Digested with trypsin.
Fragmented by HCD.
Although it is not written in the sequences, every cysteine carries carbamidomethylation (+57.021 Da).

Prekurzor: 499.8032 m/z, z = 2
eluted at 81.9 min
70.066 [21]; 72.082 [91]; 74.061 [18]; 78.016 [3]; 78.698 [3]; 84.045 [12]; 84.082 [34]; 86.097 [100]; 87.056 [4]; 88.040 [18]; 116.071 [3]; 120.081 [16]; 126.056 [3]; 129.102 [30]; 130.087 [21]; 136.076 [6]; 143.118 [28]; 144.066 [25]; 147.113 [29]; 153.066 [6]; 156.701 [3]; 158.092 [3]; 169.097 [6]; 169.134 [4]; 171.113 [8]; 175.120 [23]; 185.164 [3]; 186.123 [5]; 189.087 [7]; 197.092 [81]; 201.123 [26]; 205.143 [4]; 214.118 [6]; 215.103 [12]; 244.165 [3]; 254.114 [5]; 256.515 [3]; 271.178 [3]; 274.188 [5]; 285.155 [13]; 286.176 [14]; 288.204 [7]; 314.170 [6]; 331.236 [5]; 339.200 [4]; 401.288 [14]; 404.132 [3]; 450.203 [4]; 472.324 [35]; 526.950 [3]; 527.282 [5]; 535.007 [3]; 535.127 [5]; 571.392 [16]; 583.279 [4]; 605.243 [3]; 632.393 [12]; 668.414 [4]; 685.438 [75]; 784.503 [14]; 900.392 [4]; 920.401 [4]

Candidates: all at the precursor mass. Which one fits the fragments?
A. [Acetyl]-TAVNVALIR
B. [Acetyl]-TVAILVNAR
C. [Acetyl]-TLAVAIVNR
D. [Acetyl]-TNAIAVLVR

A, peptide [Acetyl]-TAVNVALIR. Counting the matched b and y ions gives 11 for A, 4 for B, 2 for C and 3 for D.

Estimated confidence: very high
Peak labels: 86.097 is L/I immonium | 72.082 is V immonium | 197.092 is b2-H2O | 685.438 is y6 | 472.324 is y4 | 143.118 is int. AV-CO | 144.066 is b1 | 175.120 is y1 | 74.061 is T immonium | 571.392 is y5 | 286.176 is a3 | 401.288 is y3 | 784.503 is y7 | 285.155 is int. AVN | 215.103 is b2 | 171.113 is int. AV | 288.204 is y2 | 214.118 is int. VN | 314.170 is b3 | 186.123 is int. VN-CO | 527.282 is b5 | 668.414 is y6-NH3 | 87.056 is N immonium | 271.178 is y2-NH3 | 116.071 is a1 | 158.092 is y1-NH3